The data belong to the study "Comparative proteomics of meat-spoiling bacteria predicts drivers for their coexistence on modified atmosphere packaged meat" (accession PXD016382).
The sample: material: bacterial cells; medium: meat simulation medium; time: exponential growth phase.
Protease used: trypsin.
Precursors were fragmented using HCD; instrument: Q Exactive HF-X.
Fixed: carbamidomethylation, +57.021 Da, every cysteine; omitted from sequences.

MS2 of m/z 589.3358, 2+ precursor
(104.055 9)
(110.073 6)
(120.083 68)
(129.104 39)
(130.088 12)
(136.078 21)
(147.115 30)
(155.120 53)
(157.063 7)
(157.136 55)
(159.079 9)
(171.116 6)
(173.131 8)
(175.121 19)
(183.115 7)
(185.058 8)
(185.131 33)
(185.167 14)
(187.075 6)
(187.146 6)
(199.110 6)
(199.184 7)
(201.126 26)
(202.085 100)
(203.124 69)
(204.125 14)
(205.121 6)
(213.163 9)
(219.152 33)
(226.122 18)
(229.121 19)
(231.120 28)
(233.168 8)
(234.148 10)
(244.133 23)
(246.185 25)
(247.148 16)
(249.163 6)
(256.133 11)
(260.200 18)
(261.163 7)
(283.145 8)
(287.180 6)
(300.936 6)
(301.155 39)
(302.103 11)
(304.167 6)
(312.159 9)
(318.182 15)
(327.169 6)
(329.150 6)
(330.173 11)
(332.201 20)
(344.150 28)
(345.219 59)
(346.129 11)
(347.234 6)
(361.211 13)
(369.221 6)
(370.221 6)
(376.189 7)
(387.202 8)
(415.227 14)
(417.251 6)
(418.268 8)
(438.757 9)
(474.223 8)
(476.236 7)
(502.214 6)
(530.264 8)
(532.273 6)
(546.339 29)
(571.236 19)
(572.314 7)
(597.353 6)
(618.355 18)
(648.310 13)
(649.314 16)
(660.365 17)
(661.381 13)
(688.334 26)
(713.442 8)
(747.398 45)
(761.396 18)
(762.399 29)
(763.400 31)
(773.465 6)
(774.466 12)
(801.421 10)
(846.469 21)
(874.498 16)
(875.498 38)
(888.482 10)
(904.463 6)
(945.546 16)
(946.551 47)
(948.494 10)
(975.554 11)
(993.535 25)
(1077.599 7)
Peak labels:
- imm F, 120.083
- y1-H2O, 129.104
- y1-NH3, 130.088
- y1, 147.115
- a2, 157.136
- b2, 185.131
- b3, 332.201
- y3, 345.219
- y8-NH3^2, 415.227
- y6, 618.355
- y7, 747.398
- y8, 846.469
- y9, 993.535
ID: AIFVESSVPTK - 99%
Formula: C54H88N12O17; Calculated mass: 1176.6390 Da; Precursor mass error: +15.3 ppm; From protein: Manganese transporter (CKN69_12370, A0A7Z8G3J0); Position in protein: 245-255; Taxon: Carnobacterium divergens; Measured neutral mass: 1176.657 Da; Residues the ladder does not order: A1-I2, S6-V8, P9-T10
Likely co-fragmented peptide: EVFLGTPEER/2 at m/z 588.81, with y1 175.121, b2 229.121, y2 304.167, b3 376.189, y4 530.264, y6 688.334, y7 801.421, y8 948.494